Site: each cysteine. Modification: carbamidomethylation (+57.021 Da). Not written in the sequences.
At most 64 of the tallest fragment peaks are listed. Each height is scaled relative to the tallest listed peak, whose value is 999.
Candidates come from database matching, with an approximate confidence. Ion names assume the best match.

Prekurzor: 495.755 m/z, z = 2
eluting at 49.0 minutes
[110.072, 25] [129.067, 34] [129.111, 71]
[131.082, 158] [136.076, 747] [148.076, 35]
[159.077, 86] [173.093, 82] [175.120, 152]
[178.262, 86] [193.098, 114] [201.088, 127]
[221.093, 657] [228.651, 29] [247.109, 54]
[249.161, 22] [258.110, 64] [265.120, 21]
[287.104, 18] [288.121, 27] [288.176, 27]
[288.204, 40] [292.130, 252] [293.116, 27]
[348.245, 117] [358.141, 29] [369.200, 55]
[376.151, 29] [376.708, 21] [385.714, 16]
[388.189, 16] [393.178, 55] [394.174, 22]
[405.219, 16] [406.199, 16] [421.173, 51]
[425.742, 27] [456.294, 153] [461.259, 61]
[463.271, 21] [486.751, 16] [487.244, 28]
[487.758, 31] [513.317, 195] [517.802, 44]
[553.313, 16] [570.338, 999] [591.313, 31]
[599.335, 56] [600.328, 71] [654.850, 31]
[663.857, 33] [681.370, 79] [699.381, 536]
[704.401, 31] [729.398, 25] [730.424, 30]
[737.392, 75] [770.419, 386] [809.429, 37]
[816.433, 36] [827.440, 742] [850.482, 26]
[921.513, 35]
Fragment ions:
175.120  y1 +R
288.204  y2 +L
456.294  y4 +PA
513.317  y5 +G
570.338  y6 +G
699.381  y7 +E
770.419  y8 +A
385.714  y8++
827.440  y9 +G
221.093  b2 +YG
292.130  b3 +A
421.173  b4 +E
553.313  y6-NH3
681.370  y7-H2O
376.708  y8-H2O++
809.429  y9-H2O
405.219  y9-H2O++
193.098  a2
393.178  a4
486.751  precursor-H2O++
487.244  precursor-NH3++
129.067  int GA
173.093  int AE-CO
201.088  int AE
258.110  int GAE
136.076  Y immonium
Putative peptide: YGAEGGPALR (confidence 0.99)
Formula: C43H67N13O14 | Calculated mass: 989.4930 Da | Share of listed intensity explained: 77% | Backbone bonds with an ion: 8 of 9 | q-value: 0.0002 | Protein match: Aldose 1-epimerase protein (RHE_PB00010, Q2K1T9) | Precursor neutral mass: 989.495 Da

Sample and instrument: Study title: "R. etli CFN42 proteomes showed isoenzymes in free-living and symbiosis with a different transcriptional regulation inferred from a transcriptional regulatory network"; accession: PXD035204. The biological source of the sample is Rhizobium etli CFN 42. Sample details: strain: CFN42; material: bacteroids from root nodules; setting: symbiosis with Phaseolus vulgaris; time: 18 days post-inoculation. The protease here was trypsin. Instrument used: LTQ. Fragmentation used: HCD.